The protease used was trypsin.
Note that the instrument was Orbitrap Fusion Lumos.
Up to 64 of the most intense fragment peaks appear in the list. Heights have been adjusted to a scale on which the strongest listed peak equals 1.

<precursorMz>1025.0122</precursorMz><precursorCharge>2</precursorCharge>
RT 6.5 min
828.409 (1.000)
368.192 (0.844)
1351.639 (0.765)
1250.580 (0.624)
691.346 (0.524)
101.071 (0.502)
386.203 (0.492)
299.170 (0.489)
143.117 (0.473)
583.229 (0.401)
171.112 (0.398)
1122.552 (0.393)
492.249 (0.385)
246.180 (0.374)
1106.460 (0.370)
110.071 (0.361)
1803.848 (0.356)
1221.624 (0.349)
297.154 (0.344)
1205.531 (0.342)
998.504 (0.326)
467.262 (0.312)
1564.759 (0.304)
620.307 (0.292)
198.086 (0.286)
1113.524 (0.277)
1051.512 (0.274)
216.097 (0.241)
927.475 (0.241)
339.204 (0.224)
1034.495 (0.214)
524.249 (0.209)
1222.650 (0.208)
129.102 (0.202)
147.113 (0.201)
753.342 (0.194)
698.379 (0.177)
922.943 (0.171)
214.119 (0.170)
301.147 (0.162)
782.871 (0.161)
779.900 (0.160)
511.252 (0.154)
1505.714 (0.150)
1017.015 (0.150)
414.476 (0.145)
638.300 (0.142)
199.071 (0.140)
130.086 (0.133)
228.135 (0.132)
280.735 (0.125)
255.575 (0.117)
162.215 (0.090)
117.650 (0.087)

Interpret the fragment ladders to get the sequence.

With a charge of 2+, the precursor at m/z 1025.0122 amounts to 2048.010 Da as a neutral molecule.

Starting from water plus a proton (19.018), the y series reads from the C-terminus:
y1 147.113: +128.095 = K
y2 246.180: +99.067 = V
y4 492.249: +246.069 = a gap that fits D + M (order open)
y5 620.307: +128.058 = Q
y6 691.346: +71.039 = A
y7 828.409: +137.063 = H
y8 927.475: +99.066 = V
y9 998.504: +71.029 = A
y10 1113.524: +115.020 = D
y11 1250.580: +137.056 = H
y12 1351.639: +101.059 = T
y14 1564.759: +213.120 = a gap that fits G + R, or N + V (order open)
Last y ion to whole peptide (MH+): 484.26 = a gap, not read here

Beginning at a proton (1.007), read the b ions from the N-terminus:
b2 171.112: +170.105 = a gap that fits A + V, or G + L/I (order open)
b3 299.170: +128.058 = Q
b4 386.203: +87.033 = S
b 698.379: +312.176 = a gap, not read here
b 1051.512: +353.133 = a gap, not read here
b 1122.552: +71.040 = A
b 1221.624: +99.072 = V
b 1803.848: +582.224 = a gap, not read here
End of the b ladder to MH+ - H2O: 227.16 = a gap that fits K + V (order open)

Across the two ladders, b 386.203 to the complement of y 1564.759: 99.06 = V

Reading, N- to C-terminus: <170.105>QSV<213.120>THDAVHAQ<246.069>VK (unresolved stretches are given as masses).

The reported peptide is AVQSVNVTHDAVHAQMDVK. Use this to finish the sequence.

Gap 170.105 -> AV (170.106)
Gap 213.120 -> NV (213.111)
Gap 246.069 -> MD (246.067)
Total: 2048.011 Da calculated, 2048.010 Da from the precursor.

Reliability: almost certain, 99%
Labelled peaks: immonium Q (101.071), immonium H (110.071), y1-H2O+ (129.102), y1-NH3+ (130.086), a2+ (143.117), y1+ (147.113), b2+ (171.112), internal QS-H2O (198.086), internal VN (214.119), internal QS (216.097), internal VQ (228.135), y2+ (246.180), b3+ (299.170), b4-H2O+ (368.192), b4+ (386.203), b5-H2O+ (467.262), y4+ (492.249), y5+ (620.307), y6+ (691.346), b7+ (698.379), y14++ (782.871), y7+ (828.409), y8+ (927.475), y9+ (998.504), b10-NH3+ (1034.495), b10+ (1051.512), y10+ (1113.524), b11+ (1122.552), b12+ (1221.624), y11+ (1250.580), y12+ (1351.639), y14+ (1564.759), b17+ (1803.848)